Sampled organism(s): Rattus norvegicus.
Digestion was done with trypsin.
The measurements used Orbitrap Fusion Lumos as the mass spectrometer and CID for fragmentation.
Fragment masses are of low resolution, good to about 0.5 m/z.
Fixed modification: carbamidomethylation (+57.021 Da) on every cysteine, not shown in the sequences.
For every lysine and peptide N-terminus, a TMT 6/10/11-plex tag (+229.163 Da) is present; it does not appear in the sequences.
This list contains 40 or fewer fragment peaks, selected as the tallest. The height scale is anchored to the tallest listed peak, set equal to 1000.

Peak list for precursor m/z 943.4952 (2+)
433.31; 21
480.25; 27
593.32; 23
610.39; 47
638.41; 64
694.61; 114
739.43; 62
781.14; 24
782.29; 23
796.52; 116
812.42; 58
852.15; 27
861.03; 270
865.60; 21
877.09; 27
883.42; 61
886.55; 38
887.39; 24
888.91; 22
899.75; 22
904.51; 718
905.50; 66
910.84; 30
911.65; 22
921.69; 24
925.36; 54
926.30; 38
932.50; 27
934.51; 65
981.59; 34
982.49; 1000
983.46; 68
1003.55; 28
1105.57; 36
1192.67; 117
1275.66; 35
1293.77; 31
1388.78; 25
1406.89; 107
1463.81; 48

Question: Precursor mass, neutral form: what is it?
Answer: Applying (m/z − 1.00728) × 2 yields 1884.976 Da.

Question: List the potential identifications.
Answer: THTQDAVPLTLGQEF
Match probability: 99%

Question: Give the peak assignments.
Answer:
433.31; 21 none
480.25; 27 y4
593.32; 23 y5
610.39; 47 none
638.41; 64 none
694.61; 114 none
739.43; 62 none
781.14; 24 none
782.29; 23 none
796.52; 116 b13^2
812.42; 58 b5
852.15; 27 none
861.03; 270 b14^2
865.60; 21 none
877.09; 27 none
883.42; 61 b6
886.55; 38 y8-18
887.39; 24 none
888.91; 22 none
899.75; 22 none
904.51; 718 y8
905.50; 66 y8+i
910.84; 30 none
911.65; 22 none
921.69; 24 none
925.36; 54 none
926.30; 38 none
932.50; 27 none
934.51; 65 precursor-18^2
981.59; 34 none
982.49; 1000 b7
983.46; 68 b7+i
1003.55; 28 y9
1105.57; 36 none
1192.67; 117 b9
1275.66; 35 b10-18
1293.77; 31 b10
1388.78; 25 b11-18
1406.89; 107 b11
1463.81; 48 b12

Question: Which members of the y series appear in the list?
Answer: y4, y5, y8 and y9.

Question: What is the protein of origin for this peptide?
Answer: Fumarate hydratase, mitochondrial (Fh, P14408), residues 231 to 245.

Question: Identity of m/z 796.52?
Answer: Peak m/z 796.52 -> b13^2: the first 13 residues (THTQDAVPLTLGQ), charge 2+.